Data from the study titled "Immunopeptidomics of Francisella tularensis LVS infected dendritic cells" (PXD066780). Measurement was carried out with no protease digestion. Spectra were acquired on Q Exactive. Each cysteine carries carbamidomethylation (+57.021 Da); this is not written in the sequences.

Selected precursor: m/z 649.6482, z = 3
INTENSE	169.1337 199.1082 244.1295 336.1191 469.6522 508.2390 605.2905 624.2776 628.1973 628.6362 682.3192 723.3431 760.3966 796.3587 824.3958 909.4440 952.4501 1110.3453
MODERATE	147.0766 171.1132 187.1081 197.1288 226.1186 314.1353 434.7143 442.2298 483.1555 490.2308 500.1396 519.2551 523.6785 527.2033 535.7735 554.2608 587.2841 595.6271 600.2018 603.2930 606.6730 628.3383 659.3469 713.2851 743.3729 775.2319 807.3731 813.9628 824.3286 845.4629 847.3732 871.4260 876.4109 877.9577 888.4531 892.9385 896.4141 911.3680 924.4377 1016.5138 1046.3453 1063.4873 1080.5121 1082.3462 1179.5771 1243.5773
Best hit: VPTDKYYGAQTVRSTM[Oxidation]N
Conf.: very high, 99%
Molecular formula: C83H131N23O29S
Theoretical neutral mass: 1945.9204 Da
Matched intensity: 27%
Bonds covered: 8 of 16
Species: Mus musculus
Peak assignments:
169.1337 → a2
197.1288 → b2
624.2776 → y5
659.3469 → y6-CH4SO
723.3431 → y6
760.3966 → y7-CH4SO
807.3731 → y7-NH3
824.3958 → y7
888.4531 → y8-CH4SO
924.4377 → b8
952.4501 → y8
1016.5138 → y10-CH4SO
1063.4873 → y10-NH3
1080.5121 → y10
1179.5771 → y11-CH4SO
1243.5773 → y11